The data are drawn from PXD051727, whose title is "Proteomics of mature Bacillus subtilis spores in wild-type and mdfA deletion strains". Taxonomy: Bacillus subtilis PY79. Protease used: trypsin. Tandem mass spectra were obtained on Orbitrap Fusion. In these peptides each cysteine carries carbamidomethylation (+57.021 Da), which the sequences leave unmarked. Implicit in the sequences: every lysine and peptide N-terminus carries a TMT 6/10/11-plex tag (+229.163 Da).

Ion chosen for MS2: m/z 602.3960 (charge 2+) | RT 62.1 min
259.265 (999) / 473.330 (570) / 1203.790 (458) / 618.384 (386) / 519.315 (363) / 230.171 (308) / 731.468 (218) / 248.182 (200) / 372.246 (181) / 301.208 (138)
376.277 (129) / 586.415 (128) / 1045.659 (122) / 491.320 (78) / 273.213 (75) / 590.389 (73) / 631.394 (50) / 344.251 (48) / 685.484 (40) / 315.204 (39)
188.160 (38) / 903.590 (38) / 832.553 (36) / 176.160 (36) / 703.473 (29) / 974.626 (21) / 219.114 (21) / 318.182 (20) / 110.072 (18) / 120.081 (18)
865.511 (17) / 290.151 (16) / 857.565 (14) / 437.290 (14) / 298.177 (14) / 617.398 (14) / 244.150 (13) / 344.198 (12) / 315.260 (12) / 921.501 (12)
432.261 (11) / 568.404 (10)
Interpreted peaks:
| m/z | ion |
|---|---|
| 376.277 | y1 +K |
| 473.330 | y2 +P |
| 586.415 | y3 +L |
| 685.484 | y4 +V |
| 832.553 | y5 +F |
| 903.590 | y6 +A |
| 301.208 | b1 +A |
| 372.246 | b2 +A |
| 519.315 | b3 +F |
| 618.384 | b4 +V |
| 731.468 | b5 +L |
| 568.404 | y3-18 |
| 273.213 | a1 |
| 344.251 | a2 |
| 491.320 | a3 |
| 590.389 | a4 |
| 703.473 | a5 |
| 1203.790 | p |
| 219.114 | AF internal |
| 318.182 | AFV internal |
| 120.081 | immonium F |
| 230.171 | cleaved tag |
Putative peptide: AAFVLPK (99%)
Mods: only the fixed ones | Formula: C53[13C]8H100N10[15N]2O12 | Error: -1.5 ppm | Share of listed intensity explained: 67% | Cleavages seen: 6 of 6 | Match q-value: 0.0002 | From protein: Polyamine aminopropyltransferase (speE, P70998) | Residues: 263-269 | Neutral mass: 1202.777 Da | Order taken from the database: none